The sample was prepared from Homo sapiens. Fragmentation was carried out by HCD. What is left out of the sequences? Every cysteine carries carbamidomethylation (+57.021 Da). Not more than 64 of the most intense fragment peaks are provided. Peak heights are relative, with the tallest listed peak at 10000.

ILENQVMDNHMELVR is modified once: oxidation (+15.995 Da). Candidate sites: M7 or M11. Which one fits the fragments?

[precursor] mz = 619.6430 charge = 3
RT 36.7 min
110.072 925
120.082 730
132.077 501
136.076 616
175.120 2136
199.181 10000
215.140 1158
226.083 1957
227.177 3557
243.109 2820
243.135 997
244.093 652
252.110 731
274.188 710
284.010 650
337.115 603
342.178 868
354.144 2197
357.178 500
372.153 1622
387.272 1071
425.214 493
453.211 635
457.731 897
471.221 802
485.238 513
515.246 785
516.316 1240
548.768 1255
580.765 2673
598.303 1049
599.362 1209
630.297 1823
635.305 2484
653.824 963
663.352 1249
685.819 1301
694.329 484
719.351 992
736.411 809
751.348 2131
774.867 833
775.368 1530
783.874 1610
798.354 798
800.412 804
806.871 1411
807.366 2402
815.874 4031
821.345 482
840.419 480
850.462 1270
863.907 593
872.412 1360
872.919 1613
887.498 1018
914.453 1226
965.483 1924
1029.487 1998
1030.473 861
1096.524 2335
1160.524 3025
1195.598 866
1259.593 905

Answer: M11 (ILENQVMDNHM(ox)ELVR). On the basis of y5 at 663.352, y7 at 914.453 and y8 at 1029.487, the site that fits is M11, not M7.

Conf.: 99%
Ions assigned: 110.072: imm. H | 175.120: y1 | 199.181: a2 | 215.140: int(LE-CO) | 226.083: int(EN-H2O) | 227.177: b2 | 243.109: int(NQ) | 243.135: int(LE) | 244.093: int(EN) | 252.110: int(NH) | 274.188: y2 | 342.178: int(NQV) | 354.144: int(ENQ-H2O) | 357.178: int(LEN) | 372.153: int(ENQ) | 387.272: y3 | 457.731: y7++ | 471.221: int(ENQV) | 485.238: int(LENQ) | 515.246: y8++ | 516.316: y4 | 548.768: y9-CH4SO++ | 580.765: y9++ | 598.303: y10-CH4SO++ | 630.297: y10++ | 663.352: y5 | 685.819: y11-NH3++ | 694.329: y11++ | 719.351: y12-CH4SO++ | 736.411: y6-CH4SO | 751.348: y12++ | 783.874: y13-CH4SO++ | 800.412: y6 | 806.871: y13-H2O++ | 807.366: y13-NH3++ | 815.874: y13++ | 840.419: y14-CH4SO++ | 863.907: y14-NH3++ | 872.412: y14++ | 872.919: y14++ M+1 | 914.453: y7 | 965.483: y8-CH4SO | 1029.487: y8 | 1096.524: y9-CH4SO | 1160.524: y9 | 1195.598: y10-CH4SO | 1259.593: y10